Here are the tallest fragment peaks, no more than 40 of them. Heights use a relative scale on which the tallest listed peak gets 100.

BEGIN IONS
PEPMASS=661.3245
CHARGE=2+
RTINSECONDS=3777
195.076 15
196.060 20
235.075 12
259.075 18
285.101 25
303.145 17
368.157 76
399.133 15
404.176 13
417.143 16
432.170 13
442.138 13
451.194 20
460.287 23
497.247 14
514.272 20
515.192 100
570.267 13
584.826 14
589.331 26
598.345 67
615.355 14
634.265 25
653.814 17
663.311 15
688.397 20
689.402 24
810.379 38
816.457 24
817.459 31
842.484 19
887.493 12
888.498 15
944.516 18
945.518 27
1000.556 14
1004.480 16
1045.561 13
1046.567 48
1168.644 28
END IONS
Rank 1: EM(ox)TGAQVEATIR (secure, 99%)
Formula: C53H92N16O21S
Precursor mass error: +0.1 ppm
Share of listed intensity explained: 18%
Bond coverage: 7 of 11
Measured neutral mass: 1320.634 Da
Residues the ladder does not order: E1-M2, A9-R12
Fragment ions:
y4	460.287
y5	589.331
y6	688.397
y7	816.457
y8	887.493
y9	944.516
y10	1045.561
b2-H2O	259.075
b4-H2O	417.143

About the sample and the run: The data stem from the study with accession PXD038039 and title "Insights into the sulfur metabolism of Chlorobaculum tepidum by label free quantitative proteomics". Material from Chlorobaculum tepidum TLS was analysed. Conditions of this sample: material: whole cell lysate; time: 20 hours post incubation. The peptides come from proteins digested with trypsin. Fragmentation method: HCD.